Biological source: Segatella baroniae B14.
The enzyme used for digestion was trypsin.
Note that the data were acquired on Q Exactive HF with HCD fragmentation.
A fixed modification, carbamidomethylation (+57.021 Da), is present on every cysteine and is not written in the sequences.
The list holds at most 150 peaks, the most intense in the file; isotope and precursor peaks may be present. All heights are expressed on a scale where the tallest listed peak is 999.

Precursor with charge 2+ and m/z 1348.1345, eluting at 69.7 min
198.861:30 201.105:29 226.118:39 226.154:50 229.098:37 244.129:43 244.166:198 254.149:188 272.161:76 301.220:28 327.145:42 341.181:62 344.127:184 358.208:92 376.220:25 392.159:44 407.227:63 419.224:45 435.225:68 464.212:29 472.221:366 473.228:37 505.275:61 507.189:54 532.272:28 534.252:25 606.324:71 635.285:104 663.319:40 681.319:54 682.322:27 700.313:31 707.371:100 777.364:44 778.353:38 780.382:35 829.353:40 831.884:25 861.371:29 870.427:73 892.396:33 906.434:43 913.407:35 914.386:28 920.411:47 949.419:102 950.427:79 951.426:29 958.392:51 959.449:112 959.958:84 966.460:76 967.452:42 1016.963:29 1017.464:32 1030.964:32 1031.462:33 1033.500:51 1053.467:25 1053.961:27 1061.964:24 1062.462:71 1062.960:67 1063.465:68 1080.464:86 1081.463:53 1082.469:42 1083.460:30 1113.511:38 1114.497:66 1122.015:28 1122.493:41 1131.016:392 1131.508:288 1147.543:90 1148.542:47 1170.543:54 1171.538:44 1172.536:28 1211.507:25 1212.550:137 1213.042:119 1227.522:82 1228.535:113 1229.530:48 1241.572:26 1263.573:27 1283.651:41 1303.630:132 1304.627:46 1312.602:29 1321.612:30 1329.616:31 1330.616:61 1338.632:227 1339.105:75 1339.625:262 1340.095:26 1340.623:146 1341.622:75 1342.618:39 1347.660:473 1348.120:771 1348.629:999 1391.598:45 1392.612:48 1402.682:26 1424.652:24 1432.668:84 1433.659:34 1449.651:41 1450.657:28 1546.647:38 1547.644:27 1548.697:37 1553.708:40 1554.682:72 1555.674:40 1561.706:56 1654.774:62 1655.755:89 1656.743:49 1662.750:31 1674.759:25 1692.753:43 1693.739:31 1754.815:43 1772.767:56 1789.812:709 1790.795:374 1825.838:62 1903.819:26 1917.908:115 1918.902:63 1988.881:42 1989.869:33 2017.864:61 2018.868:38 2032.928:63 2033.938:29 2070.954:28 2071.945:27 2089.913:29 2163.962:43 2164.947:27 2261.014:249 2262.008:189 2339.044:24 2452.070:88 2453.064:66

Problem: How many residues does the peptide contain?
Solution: Peptide length = 23 residues.

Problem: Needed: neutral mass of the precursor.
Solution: 2694.254 Da, i.e. (m/z − 1.00728) × 2.

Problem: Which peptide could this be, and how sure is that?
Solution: ASIYPMDKPMEEGVNYYTTFNPK
Confidence: 0.90
Competing matches: none close

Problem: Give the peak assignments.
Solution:
m/z 244.166: y_2+
m/z 358.208: y_3+
m/z 505.275: y_4+
m/z 606.324: y_5+
m/z 707.371: y_6+
m/z 870.427: y_7+
m/z 1033.500: y_8+
m/z 1147.543: y_9+
m/z 1303.630: y_11+
m/z 1432.668: y_12+
m/z 1561.706: y_13+
m/z 1692.753: y_14+
m/z 1789.812: y_15+
m/z 1917.908: y_16+
m/z 959.449: y_16++
m/z 2032.928: y_17+
m/z 1016.963: y_17++
m/z 2163.962: y_18+
m/z 2261.014: y_19+
m/z 1131.016: y_19++
m/z 1212.550: y_20++
m/z 1312.602: y_22++
m/z 272.161: b_3+
m/z 435.225: b_4+
m/z 532.272: b_5+
m/z 663.319: b_6+
m/z 778.353: b_7+
m/z 906.434: b_8+
m/z 1263.573: b_11+
m/z 1392.612: b_12+
m/z 1449.651: b_13+
m/z 1548.697: b_14+
m/z 1662.750: b_15+
m/z 831.884: b_15++
m/z 1825.838: b_16+
m/z 913.407: b_16++
m/z 1988.881: b_17+
m/z 2089.913: b_18+
m/z 2452.070: b_21+
m/z 226.154: y_2-H2O+
m/z 341.181: y_3-NH3+
m/z 1674.759: y_14-H2O+
m/z 1772.767: y_15-NH3+
m/z 1122.015: y_19-H2O++
m/z 1122.493: y_19-NH3++
m/z 254.149: b_3-H2O+
m/z 407.227: a_4+
m/z 1339.105: precursor-H2O++
m/z 1339.625: precursor-NH3++
m/z 1348.120: precursor++
m/z 201.105: int(PM-CO)
m/z 229.098: int(PM)
m/z 244.129: int(DK)
m/z 344.127: int(PMD)
m/z 464.212: int(TTFN)
m/z 472.221: int(PMDK)
m/z 507.189: int(YPMD)
m/z 700.313: int(PMDKPM)
m/z 473.228: int(PMDK) isotope
m/z 959.958: y_16++ isotope
m/z 1017.464: y_17++ isotope
m/z 1131.508: y_19++ isotope
m/z 1148.542: y_9+ isotope
m/z 1213.042: y_20++ isotope
m/z 1304.627: y_11+ isotope
m/z 1348.629: precursor++ isotope
m/z 1433.659: y_12+ isotope
m/z 1450.657: b_13+ isotope
m/z 1918.902: y_16+ isotope
m/z 1989.869: b_17+ isotope
m/z 2033.938: y_17+ isotope
m/z 2262.008: y_19+ isotope
m/z 2453.064: b_21+ isotope

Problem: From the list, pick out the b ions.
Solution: b3, b4, b5, b6, b7, b8, b11, b12, b13, b14, b15, b16, b17, b18 and b21.

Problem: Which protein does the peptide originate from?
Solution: Putative lipoprotein (PBR_1938, D8DWB0), residues 143 to 165.

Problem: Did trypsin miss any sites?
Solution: No, none.